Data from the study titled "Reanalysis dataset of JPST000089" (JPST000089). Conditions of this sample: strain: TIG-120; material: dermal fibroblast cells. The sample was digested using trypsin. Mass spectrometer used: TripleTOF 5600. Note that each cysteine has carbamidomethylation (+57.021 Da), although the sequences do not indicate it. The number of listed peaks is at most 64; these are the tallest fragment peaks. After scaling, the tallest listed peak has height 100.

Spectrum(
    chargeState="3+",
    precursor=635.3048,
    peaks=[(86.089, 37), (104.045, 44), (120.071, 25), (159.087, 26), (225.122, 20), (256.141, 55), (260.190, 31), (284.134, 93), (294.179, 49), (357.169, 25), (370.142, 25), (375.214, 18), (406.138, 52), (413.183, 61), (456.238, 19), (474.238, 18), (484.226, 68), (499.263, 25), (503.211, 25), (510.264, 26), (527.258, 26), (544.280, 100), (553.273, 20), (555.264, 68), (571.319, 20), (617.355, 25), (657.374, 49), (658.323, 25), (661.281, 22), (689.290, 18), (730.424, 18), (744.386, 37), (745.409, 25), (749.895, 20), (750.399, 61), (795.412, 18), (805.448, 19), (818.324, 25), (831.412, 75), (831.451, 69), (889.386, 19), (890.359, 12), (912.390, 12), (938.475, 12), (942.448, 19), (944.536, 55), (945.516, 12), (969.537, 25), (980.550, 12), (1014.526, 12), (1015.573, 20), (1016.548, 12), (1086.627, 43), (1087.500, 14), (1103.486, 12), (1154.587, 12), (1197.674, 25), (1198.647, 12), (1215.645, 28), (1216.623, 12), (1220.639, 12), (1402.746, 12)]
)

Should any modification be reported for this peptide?
Yes, the peptide has cyclisation to pyroglutamate on the N-terminus.

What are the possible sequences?
[-17.0265]-QYMPWEAALSSLSYFK [99%]

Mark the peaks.
m/z 294.18: y2
m/z 406.14: b3
m/z 413.18: internal-PWE
m/z 484.23: internal-PWEA
m/z 499.26: y9-H2O 2+
m/z 527.26: y4-NH3
m/z 544.28: y4
m/z 657.37: y5
m/z 661.28: a5
m/z 689.29: b5
m/z 744.39: y6
m/z 749.90: y13 2+
m/z 818.32: b6
m/z 831.41: y7
m/z 1215.65: y11

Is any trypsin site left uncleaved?
Zero.

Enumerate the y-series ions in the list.
y2, y4, y5, y6, y7, y11 and y13.

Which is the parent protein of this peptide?
Aminopeptidase N (ANPEP, P15144), residues 691 to 706.

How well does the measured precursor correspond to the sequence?
Expected m/z 635.3027; deviation +3.3 ppm.